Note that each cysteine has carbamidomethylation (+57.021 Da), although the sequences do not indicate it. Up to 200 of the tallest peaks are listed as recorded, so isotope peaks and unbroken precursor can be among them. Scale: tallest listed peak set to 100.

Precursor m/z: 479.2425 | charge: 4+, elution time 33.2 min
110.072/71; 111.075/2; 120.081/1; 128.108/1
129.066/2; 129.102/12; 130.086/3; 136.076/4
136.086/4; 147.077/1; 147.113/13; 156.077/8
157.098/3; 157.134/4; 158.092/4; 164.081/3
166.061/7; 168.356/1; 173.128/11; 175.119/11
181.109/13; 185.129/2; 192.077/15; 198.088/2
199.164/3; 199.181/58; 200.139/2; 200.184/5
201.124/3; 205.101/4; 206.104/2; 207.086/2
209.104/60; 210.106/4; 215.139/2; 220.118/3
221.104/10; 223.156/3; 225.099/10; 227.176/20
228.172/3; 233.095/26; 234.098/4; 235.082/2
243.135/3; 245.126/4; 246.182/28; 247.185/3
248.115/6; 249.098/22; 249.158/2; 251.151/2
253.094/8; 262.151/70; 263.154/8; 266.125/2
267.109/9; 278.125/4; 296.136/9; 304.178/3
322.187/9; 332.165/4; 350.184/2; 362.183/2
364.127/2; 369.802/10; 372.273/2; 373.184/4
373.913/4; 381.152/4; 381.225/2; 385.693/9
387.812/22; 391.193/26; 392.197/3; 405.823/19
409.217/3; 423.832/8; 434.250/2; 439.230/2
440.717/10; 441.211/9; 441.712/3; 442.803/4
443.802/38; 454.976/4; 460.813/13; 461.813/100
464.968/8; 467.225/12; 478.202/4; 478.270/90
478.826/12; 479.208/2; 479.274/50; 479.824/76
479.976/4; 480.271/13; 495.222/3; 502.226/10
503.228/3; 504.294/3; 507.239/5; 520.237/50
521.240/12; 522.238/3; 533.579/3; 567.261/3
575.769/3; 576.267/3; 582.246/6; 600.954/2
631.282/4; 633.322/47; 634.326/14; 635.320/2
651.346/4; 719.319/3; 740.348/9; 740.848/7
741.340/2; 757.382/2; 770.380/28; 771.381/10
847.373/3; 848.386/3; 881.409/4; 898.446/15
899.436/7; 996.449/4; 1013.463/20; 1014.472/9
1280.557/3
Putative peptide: ILAHSIEHN[Deamidated]QHIEESR, 0.60 or ILAHSIEHNQ[Deamidated]HIEESR, 0.40
The fragments leave the site open.
Protein: Protein Smaug homolog 1 (SAMD4A, Q9UPU9)
Position in protein: 108-123
Matched peaks for the first candidate:
- 110.07: immonium H
- 111.08: immonium H+i
- 157.13: int. LA-CO
- 158.09: y1-NH3
- 173.13: int. SI-CO
- 175.12: y1
- 181.11: int. AH-CO
- 185.13: int. LA
- 199.18: a2
- 200.18: a2+i
- 201.12: int. SI
- 207.09: int. HS-H2O
- 209.10: int. AH
- 210.11: int. AH+i
- 215.14: int. IE-CO
- 223.16: int. HI-CO
- 225.10: int. HS
- 227.18: b2
- 243.14: int. IE
- 245.13: y2-NH3
- 249.10: int. EH-H2O
- 251.15: int. HI
- 253.09: int. HN[Deamidated]
- 262.15: y2
- 263.15: y2+i
- 266.13: int. QH
- 267.11: int. EH
- 278.13: int. AHS-H2O
- 296.14: int. AHS
- 322.19: int. LAH
- 373.18: y3-H2O
- 381.15: int. HN[Deamidated]Q
- 385.69: y6(2+)
- 391.19: y3
- 392.20: y3+i
- 409.22: int. LAHS
- 440.72: y7-H2O(2+)
- 441.21: y7-NH3(2+)
- 441.71: y7-NH3(2+)+i
- 467.23: int. HSIE
- 495.22: int. IEHN[Deamidated]
- 502.23: y4-H2O
- 503.23: y4-H2O+i
- 504.29: b5-H2O
- 507.24: y8(2+)
- 520.24: y4
- 521.24: y4+i
- 522.24: y4+2i
- 575.77: y9(2+)
- 576.27: y9(2+)+i
- 600.95: y15(3+)
- 631.28: y10-H2O(2+)
- 633.32: y5
- 634.33: y5+i
- 740.35: y12(2+)
- 740.85: y12(2+)+i
- 770.38: y6
- 771.38: y6+i
- 881.41: y7-NH3
- 898.45: y7
- 996.45: y8-NH3
- 1013.46: y8
- 1014.47: y8+i

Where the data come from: The sample was obtained from Homo sapiens. Protease: trypsin. The method of fragmentation was HCD.